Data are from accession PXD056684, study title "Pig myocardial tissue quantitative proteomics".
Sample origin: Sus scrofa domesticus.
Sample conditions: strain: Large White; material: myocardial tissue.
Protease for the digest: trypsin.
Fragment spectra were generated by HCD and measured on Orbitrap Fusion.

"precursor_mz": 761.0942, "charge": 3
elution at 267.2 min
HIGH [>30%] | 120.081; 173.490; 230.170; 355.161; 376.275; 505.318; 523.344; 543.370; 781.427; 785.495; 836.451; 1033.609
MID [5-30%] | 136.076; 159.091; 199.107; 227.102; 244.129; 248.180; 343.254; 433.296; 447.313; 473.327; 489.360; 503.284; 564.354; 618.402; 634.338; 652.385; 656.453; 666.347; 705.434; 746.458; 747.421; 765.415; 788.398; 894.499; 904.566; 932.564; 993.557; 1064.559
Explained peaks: 376.275 y1 +K(+229.16), 523.344 y2 +F, 652.385 y3 +E, 781.427 y4 +E, 343.254 b1 +(+229.16)-I, 543.370 b2 +K(+72.02), 656.453 b3 +I, 785.495 b4 +E, 932.564 b5 +F, 1033.609 b6 +T, 904.566 a5, 199.107 internal TP, 227.102 internal PE, 355.161 internal PEQ, 120.081 immonium F, 230.170 cleaved tag
Ranking:
- (+229.16)-IK(+72.02)IEFTPEQIEEFK(+229.16), probability 75%